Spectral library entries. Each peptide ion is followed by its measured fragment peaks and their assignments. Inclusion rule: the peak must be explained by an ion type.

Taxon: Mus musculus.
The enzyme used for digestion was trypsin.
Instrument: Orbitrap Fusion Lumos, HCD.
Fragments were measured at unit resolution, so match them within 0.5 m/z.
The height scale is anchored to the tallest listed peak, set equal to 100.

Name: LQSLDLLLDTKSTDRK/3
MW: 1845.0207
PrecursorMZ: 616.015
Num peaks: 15
129.15 6 y(1)-H2O
225.09 6 b(2)-NH3
242.06 22 b(2)
303.24 4 y(2)
532.54 5 y(9)++
572.51 12 y(15)-H2O+++
588.99 6 y(10)++
606.45 7 y(5)
645.53 7 y(11)++
702.96 12 y(12)++
759.58 8 y(13)++
794.08 9 y(14)-H2O++
803.06 100 y(14)++
867.09 10 y(15)++
1063.56 4 y(9)
Estimated confidence: very high, 99%

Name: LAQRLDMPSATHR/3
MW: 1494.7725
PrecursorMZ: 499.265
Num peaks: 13
175.09 50 y(1)
185.18 35 b(2)
334.77 100 y(6)++
349.21 48 b(6)++
400.36 55 y(7)++
571.33 59 y(5)
656.20 83 y(11)++
668.35 82 y(6)
669.31 38 y(6) 13C
691.92 97 y(12)++
697.50 92 b(6)
828.48 58 b(7)
829.48 27 b(7) 13C
Estimated confidence: very high, 99%